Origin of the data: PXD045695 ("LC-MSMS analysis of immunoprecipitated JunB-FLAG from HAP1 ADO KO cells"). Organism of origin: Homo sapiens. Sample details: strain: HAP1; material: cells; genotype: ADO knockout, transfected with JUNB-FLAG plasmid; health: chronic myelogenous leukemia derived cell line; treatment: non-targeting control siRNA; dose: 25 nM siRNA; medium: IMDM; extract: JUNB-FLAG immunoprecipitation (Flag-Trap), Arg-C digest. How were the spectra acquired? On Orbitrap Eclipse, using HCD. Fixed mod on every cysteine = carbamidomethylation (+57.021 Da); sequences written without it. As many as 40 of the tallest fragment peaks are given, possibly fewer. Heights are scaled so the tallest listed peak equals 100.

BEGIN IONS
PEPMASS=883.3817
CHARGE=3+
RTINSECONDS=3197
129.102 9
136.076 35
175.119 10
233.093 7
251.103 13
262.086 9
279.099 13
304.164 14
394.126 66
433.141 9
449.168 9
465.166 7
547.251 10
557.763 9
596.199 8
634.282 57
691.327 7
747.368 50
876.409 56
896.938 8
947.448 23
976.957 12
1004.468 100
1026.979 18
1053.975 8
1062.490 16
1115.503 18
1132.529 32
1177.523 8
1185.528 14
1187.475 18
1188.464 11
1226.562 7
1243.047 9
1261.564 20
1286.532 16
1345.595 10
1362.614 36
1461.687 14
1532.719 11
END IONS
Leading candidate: YDDMATCMKAVTEQGAELSNEER (prob. 99%)
PTMs: only the fixed ones
Formula: C106H170N30O43S3
Precursor mass error: +1.2 ppm
Share of listed intensity explained: 88%
Bonds covered: 18 of 22
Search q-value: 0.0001
Source protein: 14-3-3 protein theta (YWHAQ, P27348)
Residues: 19-41
Organism: Homo sapiens
Order not fixed by the main ion series: T6-K9, N20-E21
What each peak is:
- 136.076: Y immonium
- 175.119: y(1)+
- 251.103: a(2)+
- 262.086: int. TC
- 279.099: b(2)+
- 304.164: y(2)+
- 394.126: b(3)+
- 433.141: int. DDMA
- 547.251: y(4)+
- 557.763: y(10)-H2O++
- 596.199: b(5)+
- 634.282: y(5)+
- 747.368: y(6)+
- 876.409: y(7)+
- 947.448: y(8)+
- 1004.468: y(9)+
- 1026.979: y(18)++
- 1053.975: y(19)-NH3++
- 1062.490: y(19)++
- 1115.503: y(10)-NH3+
- 1132.529: y(10)+
- 1185.528: y(21)++
- 1243.047: y(22)++
- 1261.564: y(11)+
- 1286.532: b(11)+
- 1345.595: y(12)-NH3+
- 1362.614: y(12)+
- 1461.687: y(13)+
- 1532.719: y(14)+